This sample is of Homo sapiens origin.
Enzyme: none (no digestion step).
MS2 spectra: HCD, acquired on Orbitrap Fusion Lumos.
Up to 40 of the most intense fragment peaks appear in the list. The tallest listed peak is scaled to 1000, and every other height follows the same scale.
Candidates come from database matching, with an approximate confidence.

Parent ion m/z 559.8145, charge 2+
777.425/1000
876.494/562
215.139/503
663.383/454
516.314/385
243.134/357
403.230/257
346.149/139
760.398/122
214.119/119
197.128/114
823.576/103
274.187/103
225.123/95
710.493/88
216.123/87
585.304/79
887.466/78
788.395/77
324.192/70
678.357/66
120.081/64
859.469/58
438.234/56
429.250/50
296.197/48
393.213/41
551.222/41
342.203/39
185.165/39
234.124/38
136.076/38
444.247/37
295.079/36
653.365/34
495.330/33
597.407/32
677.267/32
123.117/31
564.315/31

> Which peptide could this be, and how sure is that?
ELVNFIERV
ID confidence: 0.99

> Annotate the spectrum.
immonium F (120.08), internal VN (214.12), a(2) (215.14), b(2)-H2O (225.12), b(2) (243.13), y(2) (274.19), b(3)-H2O (324.19), b(3) (342.20), y(3) (403.23), b(4)-H2O (438.23), y(4) (516.31), b(5)-H2O (585.30), y(5) (663.38), y(6)-NH3 (760.40), y(6) (777.43), y(7)-NH3 (859.47), y(7) (876.49)

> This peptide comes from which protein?
Integrator complex subunit 9 (INTS9, Q9NV88), residues 139 to 147.

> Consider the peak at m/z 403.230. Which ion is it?
That's y(3) at m/z 403.230, in other words the last 3 residues (ERV), charge 1+.